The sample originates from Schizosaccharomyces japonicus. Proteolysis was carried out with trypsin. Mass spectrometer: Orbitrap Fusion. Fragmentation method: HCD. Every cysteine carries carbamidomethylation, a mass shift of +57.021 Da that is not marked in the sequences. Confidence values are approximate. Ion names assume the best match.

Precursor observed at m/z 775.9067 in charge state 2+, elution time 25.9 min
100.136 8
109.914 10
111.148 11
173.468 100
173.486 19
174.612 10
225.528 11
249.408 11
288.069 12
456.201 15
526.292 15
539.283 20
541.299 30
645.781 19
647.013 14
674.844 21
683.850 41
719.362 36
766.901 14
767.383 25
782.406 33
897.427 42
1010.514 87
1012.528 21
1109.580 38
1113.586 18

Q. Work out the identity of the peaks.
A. y4+ 539.283, y6+ +KD 782.406, y7+ +D 897.427, y8+ +L 1010.514, y9+ +V 1109.580, y11++ +EQ 683.850, y12++ +A 719.362, b5+ 541.299, b9+ 1012.528, b10+ +T 1113.586, y11-H2O++ 674.844, parent-H2O++ 766.901, parent-NH3++ 767.383

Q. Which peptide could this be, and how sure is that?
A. IAEQVLDKDTYQK - very strong

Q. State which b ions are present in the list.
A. b5, b9 and b10.